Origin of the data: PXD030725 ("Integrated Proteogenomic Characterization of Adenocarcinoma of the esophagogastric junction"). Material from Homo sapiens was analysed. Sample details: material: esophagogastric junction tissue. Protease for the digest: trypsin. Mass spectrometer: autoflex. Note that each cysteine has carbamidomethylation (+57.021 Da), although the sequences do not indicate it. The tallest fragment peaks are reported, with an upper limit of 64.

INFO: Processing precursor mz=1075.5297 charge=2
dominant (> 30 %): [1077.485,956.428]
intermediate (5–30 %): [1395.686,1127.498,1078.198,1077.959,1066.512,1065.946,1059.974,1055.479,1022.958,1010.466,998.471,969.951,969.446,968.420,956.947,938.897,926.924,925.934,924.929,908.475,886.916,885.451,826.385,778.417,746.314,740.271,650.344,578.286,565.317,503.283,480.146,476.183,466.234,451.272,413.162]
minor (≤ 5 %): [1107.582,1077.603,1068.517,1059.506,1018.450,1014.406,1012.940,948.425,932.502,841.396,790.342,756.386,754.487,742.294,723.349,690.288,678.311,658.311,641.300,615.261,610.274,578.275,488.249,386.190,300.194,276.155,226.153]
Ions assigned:
  276.16 y2
  503.28 y4
  650.34 y5
  778.42 y6
  1107.58 y9
  925.93 y16++
  969.45 y17++
  300.19 b3
  756.39 b7
  1010.47 y18-NH3++
  1066.51 prec-H2O++
  969.95 y17++ iso1
Potential peptides:
* LVSPETEASEESLQFNLEK - 0.85
* something else - 0.15
Chemical formula: C93H148N22O36; Calculated mass: 2149.0427 Da; Mass error: +1.0 ppm; Bonds covered: 8 of 18; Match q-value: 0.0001; Protein: TP53-binding protein 1 (TP53BP1, Q12888); Location: 991-1009; Neutral mass: 2149.045 Da; Order not shown by the fragments: L1-V2, P4-E7, A8-E10, E11-L13, N16-L17, E18-K19